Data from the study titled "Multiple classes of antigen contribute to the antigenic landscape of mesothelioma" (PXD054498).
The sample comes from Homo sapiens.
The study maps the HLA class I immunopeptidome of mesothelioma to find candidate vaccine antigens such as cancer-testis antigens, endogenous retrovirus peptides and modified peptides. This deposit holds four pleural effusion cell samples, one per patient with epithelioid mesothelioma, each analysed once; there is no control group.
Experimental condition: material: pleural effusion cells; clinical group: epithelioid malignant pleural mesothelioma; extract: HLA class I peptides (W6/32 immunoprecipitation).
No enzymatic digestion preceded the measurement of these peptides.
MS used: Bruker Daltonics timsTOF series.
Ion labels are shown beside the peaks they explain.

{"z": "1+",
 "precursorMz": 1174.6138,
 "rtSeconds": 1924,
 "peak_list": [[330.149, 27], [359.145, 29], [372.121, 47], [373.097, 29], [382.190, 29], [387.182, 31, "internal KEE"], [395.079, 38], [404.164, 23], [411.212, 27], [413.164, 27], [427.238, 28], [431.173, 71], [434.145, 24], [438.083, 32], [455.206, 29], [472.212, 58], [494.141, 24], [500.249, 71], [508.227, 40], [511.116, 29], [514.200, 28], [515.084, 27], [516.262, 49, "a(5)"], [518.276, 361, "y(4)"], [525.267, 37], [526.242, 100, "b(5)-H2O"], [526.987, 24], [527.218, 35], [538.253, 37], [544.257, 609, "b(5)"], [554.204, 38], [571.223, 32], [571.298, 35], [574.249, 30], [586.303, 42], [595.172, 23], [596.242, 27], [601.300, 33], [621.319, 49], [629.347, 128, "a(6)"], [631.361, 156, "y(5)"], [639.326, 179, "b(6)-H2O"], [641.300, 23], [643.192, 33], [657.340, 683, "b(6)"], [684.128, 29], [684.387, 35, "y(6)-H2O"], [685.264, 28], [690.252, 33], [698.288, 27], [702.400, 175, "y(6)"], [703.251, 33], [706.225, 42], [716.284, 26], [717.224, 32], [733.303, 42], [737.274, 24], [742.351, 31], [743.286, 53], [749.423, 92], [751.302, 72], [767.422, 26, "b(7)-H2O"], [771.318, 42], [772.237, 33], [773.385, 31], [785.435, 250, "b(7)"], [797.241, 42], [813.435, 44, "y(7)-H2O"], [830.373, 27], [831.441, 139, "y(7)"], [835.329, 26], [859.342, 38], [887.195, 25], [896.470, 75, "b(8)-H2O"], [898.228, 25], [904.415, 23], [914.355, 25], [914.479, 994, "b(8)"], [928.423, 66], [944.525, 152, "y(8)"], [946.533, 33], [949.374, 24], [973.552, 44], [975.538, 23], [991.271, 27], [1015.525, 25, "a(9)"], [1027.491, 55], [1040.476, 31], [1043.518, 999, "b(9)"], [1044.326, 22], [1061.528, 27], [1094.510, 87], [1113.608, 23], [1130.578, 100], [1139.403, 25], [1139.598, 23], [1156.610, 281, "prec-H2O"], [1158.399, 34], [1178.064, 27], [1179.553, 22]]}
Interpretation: TEIEALKEEL [very strong]
Molecular formula: C51H87N11O20; Calculated mass: 1173.6129 Da; Mass error: -5.4 ppm; Share of listed intensity explained: 66%; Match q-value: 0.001; Protein: Keratin, type I cytoskeletal 18 (KRT18, P05783); Observed mass: 1173.607 Da; Residues the ladder does not order: T1-E2